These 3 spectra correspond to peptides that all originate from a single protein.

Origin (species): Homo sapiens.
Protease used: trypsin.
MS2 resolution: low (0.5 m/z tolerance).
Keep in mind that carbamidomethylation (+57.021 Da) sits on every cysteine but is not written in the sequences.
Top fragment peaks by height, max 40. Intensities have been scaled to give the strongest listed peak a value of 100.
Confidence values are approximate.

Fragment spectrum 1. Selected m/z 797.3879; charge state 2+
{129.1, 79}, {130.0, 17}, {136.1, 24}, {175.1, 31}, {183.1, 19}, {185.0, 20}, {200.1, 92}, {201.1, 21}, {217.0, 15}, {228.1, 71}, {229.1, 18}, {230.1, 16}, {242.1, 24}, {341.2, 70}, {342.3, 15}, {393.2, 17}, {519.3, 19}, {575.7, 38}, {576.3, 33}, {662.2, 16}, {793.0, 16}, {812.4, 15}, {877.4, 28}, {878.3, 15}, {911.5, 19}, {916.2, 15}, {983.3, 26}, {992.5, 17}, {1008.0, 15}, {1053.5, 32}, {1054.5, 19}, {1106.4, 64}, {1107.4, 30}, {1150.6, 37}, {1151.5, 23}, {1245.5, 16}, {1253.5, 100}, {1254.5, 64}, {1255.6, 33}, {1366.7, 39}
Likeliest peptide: NLLFNDNTE(+14.02)CLAR (90%)
Assigned peaks: 175.1 (y1) | 200.1 (a2) | 228.1 (b2) | 341.2 (b3) | 519.3 (y4) | 662.2 (y5) | 877.4 (y7) | 878.3 (y7 iso1) | 992.5 (y8) | 1106.4 (y9) | 1107.4 (y9 iso1) | 1253.5 (y10) | 1254.5 (y10 iso1) | 1366.7 (y11)

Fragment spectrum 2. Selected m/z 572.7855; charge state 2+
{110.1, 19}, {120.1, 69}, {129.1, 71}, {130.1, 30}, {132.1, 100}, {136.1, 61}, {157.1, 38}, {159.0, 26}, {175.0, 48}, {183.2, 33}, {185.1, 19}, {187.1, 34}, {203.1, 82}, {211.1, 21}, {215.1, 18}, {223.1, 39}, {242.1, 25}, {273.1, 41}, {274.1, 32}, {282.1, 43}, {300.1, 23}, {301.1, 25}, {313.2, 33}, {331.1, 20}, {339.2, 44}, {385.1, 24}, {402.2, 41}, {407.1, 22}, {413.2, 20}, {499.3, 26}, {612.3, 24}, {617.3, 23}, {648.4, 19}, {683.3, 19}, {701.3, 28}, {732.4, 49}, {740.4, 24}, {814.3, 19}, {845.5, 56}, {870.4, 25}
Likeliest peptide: DSPIQCIQAI (99%)
Assigned peaks: 132.1 (y1) | 175.0 (a2) | 185.1 (b2-H2O) | 203.1 (y2 or b2) | 282.1 (b3-H2O) | 300.1 (b3) | 313.2 (y3-H2O) | 331.1 (y3) | 413.2 (b4) | 683.3 (b6-H2O) | 701.3 (b6) | 732.4 (y6) | 814.3 (b7) | 845.5 (y7)

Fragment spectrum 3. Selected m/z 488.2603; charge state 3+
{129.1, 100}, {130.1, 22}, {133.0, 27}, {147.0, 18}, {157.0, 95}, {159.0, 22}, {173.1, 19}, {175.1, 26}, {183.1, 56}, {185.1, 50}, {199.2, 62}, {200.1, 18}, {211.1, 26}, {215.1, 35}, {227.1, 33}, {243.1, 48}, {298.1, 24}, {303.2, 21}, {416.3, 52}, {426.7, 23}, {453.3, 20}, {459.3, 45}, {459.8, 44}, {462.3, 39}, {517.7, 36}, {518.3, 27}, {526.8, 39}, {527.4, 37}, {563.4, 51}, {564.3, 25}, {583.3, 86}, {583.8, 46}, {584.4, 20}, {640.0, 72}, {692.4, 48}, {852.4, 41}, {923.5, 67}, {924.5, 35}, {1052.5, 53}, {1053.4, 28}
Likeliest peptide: SPLLEACEFLRK (99%)
Assigned peaks: 129.1 (y1-H2O) | 147.0 (y1) | 157.0 (a2) | 185.1 (b2) | 298.1 (b3) | 303.2 (y2) | 416.3 (y3) | 426.7 (y6++) | 453.3 (y7-H2O++ or y11-H2O+++) | 459.3 (y11+++) | 462.3 (y7++) | 526.8 (y8++) | 563.4 (y4) | 564.3 (y4 iso1) | 583.3 (y9++) | 640.0 (y10++) | 692.4 (y5) | 852.4 (y6) | 923.5 (y7) | 924.5 (y7 iso1) | 1052.5 (y8) | 1053.4 (y8 iso1)

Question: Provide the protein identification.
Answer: Lactotransferrin (LTF, P02788).

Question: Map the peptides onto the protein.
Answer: DSPIQCIQAI (59-68), NLLFNDNTECLAR (659-671), SPLLEACEFLRK (699-710).

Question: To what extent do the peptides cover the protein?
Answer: covered=35; length=710 residues; coverage=5%